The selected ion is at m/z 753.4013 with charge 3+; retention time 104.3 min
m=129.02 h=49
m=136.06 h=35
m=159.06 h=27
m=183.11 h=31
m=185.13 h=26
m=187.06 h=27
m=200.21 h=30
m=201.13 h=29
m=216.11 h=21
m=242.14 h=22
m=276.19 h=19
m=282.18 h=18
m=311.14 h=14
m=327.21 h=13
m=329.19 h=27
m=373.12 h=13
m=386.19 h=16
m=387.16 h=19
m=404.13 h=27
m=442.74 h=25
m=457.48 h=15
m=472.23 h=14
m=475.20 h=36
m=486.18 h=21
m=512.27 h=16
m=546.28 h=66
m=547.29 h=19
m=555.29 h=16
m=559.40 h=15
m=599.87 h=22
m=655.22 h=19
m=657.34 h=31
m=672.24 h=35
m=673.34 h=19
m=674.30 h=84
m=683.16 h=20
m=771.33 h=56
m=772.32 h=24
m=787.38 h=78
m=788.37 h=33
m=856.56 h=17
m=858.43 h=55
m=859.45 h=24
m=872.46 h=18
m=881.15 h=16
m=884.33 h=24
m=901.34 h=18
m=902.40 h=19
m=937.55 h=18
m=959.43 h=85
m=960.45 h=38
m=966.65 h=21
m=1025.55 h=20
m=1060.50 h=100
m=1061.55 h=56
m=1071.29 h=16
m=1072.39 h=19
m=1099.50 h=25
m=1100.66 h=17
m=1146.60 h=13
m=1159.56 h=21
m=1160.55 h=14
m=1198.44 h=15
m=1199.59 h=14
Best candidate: VSLEENVLSQVTAAIQTAQEK
Probability: 99%
PTMs: none
Chemical formula: C96H164N26O36
Mass error: +0.8 ppm
Backbone bonds with an ion: 10 of 20
Assigned peaks:
y(1)-H2O: 129.02
a(2): 159.06
b(2): 187.06
y(2): 276.19
b(3)-H2O: 282.18
y(3)-H2O or b(7)++: 386.19
y(3)-NH3: 387.16
y(3): 404.13
y(4): 475.20
b(11)++: 599.87
b(6)-NH3: 655.22
b(6): 672.24
b(6) 13C: 673.34
b(7): 771.33
b(7) 13C: 772.32
b(8): 884.33
y(9): 959.43
y(9) 13C: 960.45
y(10): 1060.50
y(10) 13C: 1061.55
b(10): 1099.50
b(10) 13C: 1100.66
y(11): 1159.56
y(11) 13C: 1160.55
b(11): 1198.44
b(11) 13C: 1199.59

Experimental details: The digestion used trypsin. Fragmentation: HCD; instrument: Orbitrap Fusion. Fragment tolerance: 0.5 m/z.